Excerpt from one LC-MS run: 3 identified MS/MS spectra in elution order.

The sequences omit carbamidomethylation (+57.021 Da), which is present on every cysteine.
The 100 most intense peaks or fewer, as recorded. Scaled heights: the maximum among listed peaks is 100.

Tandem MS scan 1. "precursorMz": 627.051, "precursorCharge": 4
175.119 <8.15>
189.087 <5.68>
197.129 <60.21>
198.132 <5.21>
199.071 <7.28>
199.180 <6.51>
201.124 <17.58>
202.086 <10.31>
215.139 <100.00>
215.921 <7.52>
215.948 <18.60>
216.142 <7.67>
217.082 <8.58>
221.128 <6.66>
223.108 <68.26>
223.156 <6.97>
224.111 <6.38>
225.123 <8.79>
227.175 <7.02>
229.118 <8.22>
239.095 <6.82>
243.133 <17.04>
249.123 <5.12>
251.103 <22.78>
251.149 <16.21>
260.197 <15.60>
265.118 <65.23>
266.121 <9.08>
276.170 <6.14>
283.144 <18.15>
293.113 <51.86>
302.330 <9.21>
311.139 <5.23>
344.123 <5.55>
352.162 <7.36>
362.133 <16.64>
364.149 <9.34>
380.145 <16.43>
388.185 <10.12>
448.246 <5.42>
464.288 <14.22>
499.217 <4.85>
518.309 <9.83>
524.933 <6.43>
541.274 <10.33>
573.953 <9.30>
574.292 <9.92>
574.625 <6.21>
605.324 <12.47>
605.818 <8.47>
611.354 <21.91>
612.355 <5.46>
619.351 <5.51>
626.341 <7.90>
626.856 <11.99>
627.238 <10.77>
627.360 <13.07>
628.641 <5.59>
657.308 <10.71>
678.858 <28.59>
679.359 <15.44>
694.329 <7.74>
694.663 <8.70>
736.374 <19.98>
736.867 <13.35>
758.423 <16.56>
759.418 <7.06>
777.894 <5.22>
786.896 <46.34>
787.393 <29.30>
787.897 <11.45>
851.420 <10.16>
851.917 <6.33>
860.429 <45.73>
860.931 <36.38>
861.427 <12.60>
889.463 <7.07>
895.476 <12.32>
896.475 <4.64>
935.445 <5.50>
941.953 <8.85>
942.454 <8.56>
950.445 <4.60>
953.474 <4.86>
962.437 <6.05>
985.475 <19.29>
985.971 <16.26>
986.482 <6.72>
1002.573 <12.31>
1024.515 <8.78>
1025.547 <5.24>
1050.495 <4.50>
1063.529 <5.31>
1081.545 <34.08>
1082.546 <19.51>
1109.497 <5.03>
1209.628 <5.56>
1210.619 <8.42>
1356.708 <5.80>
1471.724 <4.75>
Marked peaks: 260.197 y2 +LK; 464.288 y4 +GF; 611.354 y5 +F; 758.423 y6 +F; 895.476 y7 +H; 448.246 y7(2+); 1024.515 y8 +E; 1081.545 y9 +G; 541.274 y9(2+); 1209.628 y10 +K; 605.324 y10(2+); 1356.708 y11 +F; 678.858 y11(2+); 1471.724 y12 +D; 736.374 y12(2+); 786.896 y13(2+) +T; 524.933 y13(3+); 860.429 y14(2+) +F; 573.953 y14(3+); 941.953 y15(2+) +Y; 985.475 y16(2+) +S; 657.308 y16(3+); 243.133 b2 +EI; 1063.529 y9-H2O; 777.894 y13-H2O(2+); 851.420 y14-H2O(2+); 225.123 b2-H2O; 388.185 b3-H2O; 215.139 a2; 189.087 internal-ES-CO; 199.071 internal-ES-H2O; 217.082 internal-ES; 221.128 internal-FT-CO; 223.108 internal-SY-CO; 249.123 internal-FT; 251.103 internal-SY; 265.118 internal-YE-CO; 276.170 internal-FK; 283.144 internal-YF-CO; 293.113 internal-YE; 311.139 internal-YF; 352.162 internal-FFG; 362.133 internal-YES-H2O; 364.149 internal-FTD; 380.145 internal-YES; 499.217 internal-SYFT; 216.142 a2 iso1; 224.111 internal-SY-CO iso1; 266.121 internal-YE-CO iso1; 574.292 y14(3+) iso1; 574.625 y14(3+) iso2; 612.355 y5 iso1; 679.359 y11(2+) iso1; 787.393 y13(2+) iso1; 787.897 y13(2+) iso2; 851.917 y14-H2O(2+) iso1; 860.931 y14(2+) iso1; 861.427 y14(2+) iso2; 896.475 y7 iso1; 942.454 y15(2+) iso1; 985.971 y16(2+) iso1; 1082.546 y9 iso1
Match: EIYESYFTDFKGEHFFGFLK via the M+1 peak
Estimated probability: 0.99
Lower-ranked matches: -

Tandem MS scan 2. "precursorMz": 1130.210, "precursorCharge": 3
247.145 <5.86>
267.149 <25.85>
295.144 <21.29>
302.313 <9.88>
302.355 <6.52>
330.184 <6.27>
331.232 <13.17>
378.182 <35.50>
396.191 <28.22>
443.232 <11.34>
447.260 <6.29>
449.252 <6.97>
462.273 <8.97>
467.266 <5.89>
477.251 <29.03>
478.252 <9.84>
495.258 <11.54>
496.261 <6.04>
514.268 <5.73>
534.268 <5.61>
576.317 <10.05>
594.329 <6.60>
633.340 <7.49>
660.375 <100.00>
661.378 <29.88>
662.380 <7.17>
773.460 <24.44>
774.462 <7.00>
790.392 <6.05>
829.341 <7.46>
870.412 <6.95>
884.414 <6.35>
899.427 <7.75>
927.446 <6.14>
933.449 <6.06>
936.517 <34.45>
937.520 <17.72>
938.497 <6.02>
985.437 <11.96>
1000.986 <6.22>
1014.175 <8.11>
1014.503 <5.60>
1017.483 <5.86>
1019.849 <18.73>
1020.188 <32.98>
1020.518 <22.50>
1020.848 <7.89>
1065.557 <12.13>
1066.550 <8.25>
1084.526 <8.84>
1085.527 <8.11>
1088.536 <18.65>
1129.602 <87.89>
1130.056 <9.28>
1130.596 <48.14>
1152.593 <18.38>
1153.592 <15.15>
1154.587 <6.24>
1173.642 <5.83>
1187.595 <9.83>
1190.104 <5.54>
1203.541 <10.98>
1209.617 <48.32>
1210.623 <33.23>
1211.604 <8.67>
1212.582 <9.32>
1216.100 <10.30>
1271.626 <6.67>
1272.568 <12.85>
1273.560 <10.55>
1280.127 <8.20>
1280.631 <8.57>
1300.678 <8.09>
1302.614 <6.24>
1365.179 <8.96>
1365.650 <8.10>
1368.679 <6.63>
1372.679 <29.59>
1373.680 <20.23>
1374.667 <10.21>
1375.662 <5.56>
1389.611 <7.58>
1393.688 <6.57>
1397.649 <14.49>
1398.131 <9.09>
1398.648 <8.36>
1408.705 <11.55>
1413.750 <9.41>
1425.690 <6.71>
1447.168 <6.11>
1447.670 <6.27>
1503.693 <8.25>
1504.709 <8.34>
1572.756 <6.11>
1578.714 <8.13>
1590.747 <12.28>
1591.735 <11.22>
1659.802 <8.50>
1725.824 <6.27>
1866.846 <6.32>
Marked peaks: 331.232 y3 +LAK; 462.273 y4 +M; 660.375 y6 +PT; 773.460 y7 +L; 936.517 y8 +Y; 1065.557 y9 +E; 1152.593 y10 +S; 1209.617 y11 +G; 1372.679 y12 +Y; 1590.747 y14 +SM; 295.144 b2 +FF; 396.191 b3 +T; 495.258 b4 +V; 594.329 b5 +V; 1725.824 b16; 1572.756 y14-H2O; 378.182 b3-H2O; 477.251 b4-H2O; 576.317 b5-H2O; 633.340 b6-H2O; 1374.667 b13-H2O; 933.449 b18-H2O(2+); 267.149 a2; 467.266 a4; 443.232 internal-LPTM; 447.260 internal-FTVV; 514.268 internal-PTMLA; 478.252 b4-H2O iso1; 496.261 b4 iso1; 661.378 y6 iso1; 662.380 y6 iso2; 774.462 y7 iso1; 937.520 y8 iso1; 1153.592 y10 iso1; 1154.587 y10 iso2; 1210.623 y11 iso1; 1373.680 y12 iso1; 1375.662 b13-H2O iso1
Match: FFTVVGVYDGHGLADFASMYGSEYLPTMLAK via the M+2 peak
Estimated probability: 0.99
Lower-ranked matches: -

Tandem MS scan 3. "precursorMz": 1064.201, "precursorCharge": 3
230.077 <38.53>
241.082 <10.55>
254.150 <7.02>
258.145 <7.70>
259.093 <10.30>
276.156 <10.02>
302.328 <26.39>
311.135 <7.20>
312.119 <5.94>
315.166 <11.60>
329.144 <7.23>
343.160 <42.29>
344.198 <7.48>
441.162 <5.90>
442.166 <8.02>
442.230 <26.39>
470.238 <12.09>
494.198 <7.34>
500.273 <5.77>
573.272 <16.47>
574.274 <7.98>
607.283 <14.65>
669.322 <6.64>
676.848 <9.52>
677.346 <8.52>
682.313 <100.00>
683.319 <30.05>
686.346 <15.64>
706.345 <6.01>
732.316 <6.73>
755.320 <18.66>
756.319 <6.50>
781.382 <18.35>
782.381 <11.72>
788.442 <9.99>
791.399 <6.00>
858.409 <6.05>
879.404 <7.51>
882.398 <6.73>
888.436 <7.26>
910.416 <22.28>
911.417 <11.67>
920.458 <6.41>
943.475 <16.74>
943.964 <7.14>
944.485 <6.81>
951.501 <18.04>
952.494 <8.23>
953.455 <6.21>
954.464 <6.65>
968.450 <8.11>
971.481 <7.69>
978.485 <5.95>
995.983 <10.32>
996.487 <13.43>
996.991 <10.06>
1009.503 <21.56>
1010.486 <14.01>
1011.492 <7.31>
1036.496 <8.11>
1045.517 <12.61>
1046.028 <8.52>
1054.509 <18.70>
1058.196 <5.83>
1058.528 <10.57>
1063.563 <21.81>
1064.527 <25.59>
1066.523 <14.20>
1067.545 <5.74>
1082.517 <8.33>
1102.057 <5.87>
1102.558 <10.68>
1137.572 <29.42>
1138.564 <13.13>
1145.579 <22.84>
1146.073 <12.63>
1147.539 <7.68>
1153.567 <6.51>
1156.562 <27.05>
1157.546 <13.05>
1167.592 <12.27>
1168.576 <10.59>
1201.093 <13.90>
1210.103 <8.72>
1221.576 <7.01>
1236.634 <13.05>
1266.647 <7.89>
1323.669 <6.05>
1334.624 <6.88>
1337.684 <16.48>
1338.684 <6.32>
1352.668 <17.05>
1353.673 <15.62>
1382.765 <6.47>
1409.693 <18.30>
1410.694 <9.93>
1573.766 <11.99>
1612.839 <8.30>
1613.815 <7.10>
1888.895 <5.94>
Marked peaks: 470.238 y5; 682.313 y7 +PD; 781.382 y8 +V; 910.416 y9 +E; 1009.503 y10 +V; 1156.562 y11 +F; 230.077 b2 +DN; 343.160 b3 +I; 442.230 b4 +V; 573.272 b5 +M; 686.346 b6 +L; 858.409 b8 +GD; 971.481 b9 +L; 669.322 b6-NH3; 954.464 b9-NH3; 1054.509 b10-H2O; 1167.592 b11-H2O; 1168.576 b11-NH3; 315.166 a3; 344.198 internal-IVM; 494.198 internal-PDGSH; 607.283 internal-PDGSHI; 574.274 b5 iso1; 683.319 y7 iso1; 782.381 y8 iso1; 911.417 y9 iso1
Match: DNIVMLGDLTLVADEYGP(+15.99)VFVEVPDGSHIG via the M+3 peak
Estimated probability: 0.90
Lower-ranked matches: -

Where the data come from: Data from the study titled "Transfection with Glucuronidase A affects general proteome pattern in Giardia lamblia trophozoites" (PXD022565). This one is from Giardia duodenalis assemblage B. The protease used was trypsin. Instrument = Q Exactive HF; fragmentation = HCD.